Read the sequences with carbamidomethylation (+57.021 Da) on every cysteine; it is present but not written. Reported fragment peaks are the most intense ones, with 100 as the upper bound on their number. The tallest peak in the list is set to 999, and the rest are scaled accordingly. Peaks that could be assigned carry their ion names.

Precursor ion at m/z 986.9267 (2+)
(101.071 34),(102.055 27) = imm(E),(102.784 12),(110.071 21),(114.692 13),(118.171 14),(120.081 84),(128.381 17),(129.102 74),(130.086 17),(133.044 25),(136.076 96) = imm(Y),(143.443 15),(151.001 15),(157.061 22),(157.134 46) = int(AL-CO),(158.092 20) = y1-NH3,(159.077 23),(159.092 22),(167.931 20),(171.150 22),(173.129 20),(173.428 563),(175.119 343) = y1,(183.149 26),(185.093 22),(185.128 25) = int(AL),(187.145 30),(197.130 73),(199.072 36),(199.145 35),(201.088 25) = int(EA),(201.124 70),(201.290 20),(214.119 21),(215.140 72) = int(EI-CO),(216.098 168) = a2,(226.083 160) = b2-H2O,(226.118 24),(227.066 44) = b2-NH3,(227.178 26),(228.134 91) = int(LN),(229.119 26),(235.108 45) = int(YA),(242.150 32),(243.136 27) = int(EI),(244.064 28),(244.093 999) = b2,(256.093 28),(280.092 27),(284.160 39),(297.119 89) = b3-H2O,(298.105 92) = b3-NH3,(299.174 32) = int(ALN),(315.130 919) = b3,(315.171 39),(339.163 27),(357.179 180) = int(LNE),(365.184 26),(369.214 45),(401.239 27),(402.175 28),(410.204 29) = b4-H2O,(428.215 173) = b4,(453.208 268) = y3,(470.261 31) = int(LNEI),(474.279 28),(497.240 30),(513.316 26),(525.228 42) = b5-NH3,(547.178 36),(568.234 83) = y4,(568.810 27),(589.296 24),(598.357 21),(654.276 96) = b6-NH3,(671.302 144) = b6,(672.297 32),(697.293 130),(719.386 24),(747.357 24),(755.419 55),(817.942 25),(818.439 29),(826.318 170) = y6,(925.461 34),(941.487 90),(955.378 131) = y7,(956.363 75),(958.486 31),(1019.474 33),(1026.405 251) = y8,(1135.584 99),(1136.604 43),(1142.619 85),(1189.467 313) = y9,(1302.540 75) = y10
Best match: NEALNEIYAEEEDYDR
Conf.: confident, 99%
Other possibilities: none found
Molecular formula: C83H121N21O35; Precursor error: +2.8 ppm; Intensity explained: 66%; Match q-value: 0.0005; Cleavage: one end was not made by the enzyme

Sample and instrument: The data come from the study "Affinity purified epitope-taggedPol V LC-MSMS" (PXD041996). The sample was obtained from Arabidopsis thaliana. Experimental condition: strain: T87 cell line; material: cultured cells; genotype: stably expressing 3xFLAG-10xHis-NRPE1 and GFP; extract: anti-FLAG affinity purified Pol V complex; medium: JPL3 medium. Proteins were subjected to digestion with trypsin. Peptides were fragmented with HCD and the spectra were recorded on Q Exactive.